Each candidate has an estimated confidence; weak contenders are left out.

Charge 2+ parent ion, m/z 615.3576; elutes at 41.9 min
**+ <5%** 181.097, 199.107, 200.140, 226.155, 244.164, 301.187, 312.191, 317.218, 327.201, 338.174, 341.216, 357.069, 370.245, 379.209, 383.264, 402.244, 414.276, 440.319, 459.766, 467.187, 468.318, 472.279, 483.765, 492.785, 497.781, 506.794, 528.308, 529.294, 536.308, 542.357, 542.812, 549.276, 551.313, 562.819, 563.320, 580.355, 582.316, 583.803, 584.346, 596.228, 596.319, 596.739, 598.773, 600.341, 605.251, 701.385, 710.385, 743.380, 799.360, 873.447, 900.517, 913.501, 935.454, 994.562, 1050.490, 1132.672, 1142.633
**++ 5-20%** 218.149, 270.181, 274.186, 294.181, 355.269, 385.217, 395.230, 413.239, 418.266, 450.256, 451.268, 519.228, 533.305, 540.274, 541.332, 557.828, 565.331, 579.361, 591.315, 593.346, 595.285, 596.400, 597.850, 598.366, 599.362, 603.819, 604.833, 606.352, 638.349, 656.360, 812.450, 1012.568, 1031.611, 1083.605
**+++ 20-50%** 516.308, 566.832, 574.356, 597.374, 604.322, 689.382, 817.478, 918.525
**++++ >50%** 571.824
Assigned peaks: b2-18 181.097, b2 199.107, y2-18 200.140, y2 218.149, b3-18 294.181, b3 312.191, y3 317.218, b4-18 395.230, b4 413.239, y4 418.266, y9^2 459.766, b10-18^2 497.781, y10^2 516.308, b11-18^2 533.305, b5 541.332, y11-18^2 557.828, y11^2 566.832, y6 574.356, parent-18^2 606.352, b6-18 638.349, b6 656.360, y7 689.382, b8 812.450, y8 817.478, y9-18 900.517, b9 913.501, y9 918.525, b10-18 994.562, b10 1012.568, y10 1031.611, b11 1083.605
Leading candidate: PTITKDGVTVAK
Confidence in the match: very strong, 99%
Monoisotopic mass: 1228.7027 Da
Precursor error: -1.7 ppm
Matched intensity: 47%
Cleavages seen: 10 of 11
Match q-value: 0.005
Neutral mass: 1228.701 Da
Peptide ends: one end was not made by the enzyme

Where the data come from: Sample details: organism: acid mine drainage microbial community; material: biofilm; time: time point 0; setting: laboratory bioreactor, 40 °C, aerobic. Protein cleavage by trypsin. The peptide ions were fragmented by CID; the mass spectrometer was LTQ Orbitrap Velos.